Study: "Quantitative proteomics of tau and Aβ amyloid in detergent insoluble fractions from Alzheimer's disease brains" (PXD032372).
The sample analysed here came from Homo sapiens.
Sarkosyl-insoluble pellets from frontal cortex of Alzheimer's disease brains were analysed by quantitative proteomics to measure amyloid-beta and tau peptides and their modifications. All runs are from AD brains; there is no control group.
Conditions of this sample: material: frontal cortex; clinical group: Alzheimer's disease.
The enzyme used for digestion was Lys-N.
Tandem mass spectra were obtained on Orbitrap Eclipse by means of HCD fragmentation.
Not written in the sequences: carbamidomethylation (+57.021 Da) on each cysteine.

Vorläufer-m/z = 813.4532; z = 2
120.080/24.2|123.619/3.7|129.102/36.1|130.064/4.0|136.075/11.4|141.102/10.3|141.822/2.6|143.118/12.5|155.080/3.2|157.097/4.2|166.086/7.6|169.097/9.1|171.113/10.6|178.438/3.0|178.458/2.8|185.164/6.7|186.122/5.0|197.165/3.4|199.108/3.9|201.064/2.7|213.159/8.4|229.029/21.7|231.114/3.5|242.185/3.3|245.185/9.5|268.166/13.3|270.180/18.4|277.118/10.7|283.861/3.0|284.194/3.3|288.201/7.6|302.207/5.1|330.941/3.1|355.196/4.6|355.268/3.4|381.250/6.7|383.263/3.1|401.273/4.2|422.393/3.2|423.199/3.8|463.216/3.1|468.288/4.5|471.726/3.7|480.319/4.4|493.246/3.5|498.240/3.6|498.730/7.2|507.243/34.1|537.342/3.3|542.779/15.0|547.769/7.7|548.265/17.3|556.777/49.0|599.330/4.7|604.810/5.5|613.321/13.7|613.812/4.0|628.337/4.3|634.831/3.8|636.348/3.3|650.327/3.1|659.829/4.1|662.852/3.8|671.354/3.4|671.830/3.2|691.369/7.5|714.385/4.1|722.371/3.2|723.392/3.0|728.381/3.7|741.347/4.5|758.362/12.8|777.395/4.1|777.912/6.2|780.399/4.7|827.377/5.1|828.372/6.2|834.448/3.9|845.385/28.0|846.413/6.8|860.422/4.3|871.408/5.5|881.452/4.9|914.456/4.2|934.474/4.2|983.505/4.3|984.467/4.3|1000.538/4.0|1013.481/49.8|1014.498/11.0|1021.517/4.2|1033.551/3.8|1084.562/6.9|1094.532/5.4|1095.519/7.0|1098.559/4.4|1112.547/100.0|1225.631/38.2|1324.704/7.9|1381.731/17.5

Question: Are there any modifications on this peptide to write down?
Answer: No, there is none to report.

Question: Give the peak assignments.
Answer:
  245.185 y2 +LL
  302.207 y3 +G
  401.273 y4 +V
  758.362 b7
  845.385 b8 +S
  423.199 b8^2
  471.726 b9^2 +P
  1013.481 b10 +A
  507.243 b10^2
  1112.547 b11 +V
  556.777 b11^2
  1225.631 b12 +I
  613.321 b12^2
  1324.704 b13 +V
  662.852 b13^2
  1381.731 b14 +G
  691.369 b14^2
  284.194 y3-H2O
  383.263 y4-H2O
  827.377 b8-H2O
  828.372 b8-NH3
  463.216 b9-NH3^2
  498.240 b10-H2O^2
  498.730 b10-NH3^2
  1094.532 b11-H2O
  1095.519 b11-NH3
  547.769 b11-H2O^2
  548.265 b11-NH3^2
  604.810 b12-NH3^2
  129.102 int. VG-CO
  141.102 int. PA-CO
  143.118 int. AV-CO
  157.097 int. VG
  169.097 int. PA
  171.113 int. AV
  185.164 int. VI-CO
  213.159 int. VI
  268.166 int. PAV
  270.180 int. IVG
  355.196 int. SPAV
  381.250 int. PAVI
  480.319 int. PAVIV
  537.342 int. PAVIVG

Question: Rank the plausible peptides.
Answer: KNAGNCLSPAVIVGLL
How sure: 99%